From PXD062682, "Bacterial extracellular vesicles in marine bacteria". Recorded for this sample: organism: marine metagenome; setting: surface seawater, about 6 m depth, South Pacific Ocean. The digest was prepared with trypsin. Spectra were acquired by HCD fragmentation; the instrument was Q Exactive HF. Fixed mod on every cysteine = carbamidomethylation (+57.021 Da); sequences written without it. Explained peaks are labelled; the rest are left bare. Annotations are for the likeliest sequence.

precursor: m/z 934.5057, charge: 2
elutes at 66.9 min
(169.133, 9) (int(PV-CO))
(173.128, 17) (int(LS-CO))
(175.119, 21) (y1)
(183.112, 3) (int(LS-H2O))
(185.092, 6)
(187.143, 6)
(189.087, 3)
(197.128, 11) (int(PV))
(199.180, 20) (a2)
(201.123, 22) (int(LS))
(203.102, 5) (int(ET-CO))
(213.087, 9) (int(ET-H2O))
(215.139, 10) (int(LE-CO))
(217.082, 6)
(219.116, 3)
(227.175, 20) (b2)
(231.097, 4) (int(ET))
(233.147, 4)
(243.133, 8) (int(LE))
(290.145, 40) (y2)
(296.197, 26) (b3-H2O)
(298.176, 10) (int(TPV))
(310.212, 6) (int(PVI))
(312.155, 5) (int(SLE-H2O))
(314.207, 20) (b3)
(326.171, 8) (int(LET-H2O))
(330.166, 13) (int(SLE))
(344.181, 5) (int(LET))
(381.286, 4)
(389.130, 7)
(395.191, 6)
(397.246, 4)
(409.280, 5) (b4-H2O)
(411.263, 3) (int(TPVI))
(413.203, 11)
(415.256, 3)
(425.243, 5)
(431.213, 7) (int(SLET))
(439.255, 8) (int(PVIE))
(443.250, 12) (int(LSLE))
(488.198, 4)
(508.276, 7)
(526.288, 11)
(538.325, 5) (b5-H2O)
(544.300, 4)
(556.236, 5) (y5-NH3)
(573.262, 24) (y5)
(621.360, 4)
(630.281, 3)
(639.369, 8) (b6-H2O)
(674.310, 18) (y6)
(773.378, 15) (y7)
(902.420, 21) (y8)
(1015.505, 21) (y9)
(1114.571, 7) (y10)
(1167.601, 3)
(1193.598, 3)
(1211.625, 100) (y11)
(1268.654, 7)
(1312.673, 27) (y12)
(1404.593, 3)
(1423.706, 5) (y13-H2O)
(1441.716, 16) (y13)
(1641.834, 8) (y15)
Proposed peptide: ILSLETPVIEVTPADDR (confidence 99%)
Chemical formula: C82H138N20O29; Precursor error: +1.6 ppm; Measured neutral mass: 1866.997 Da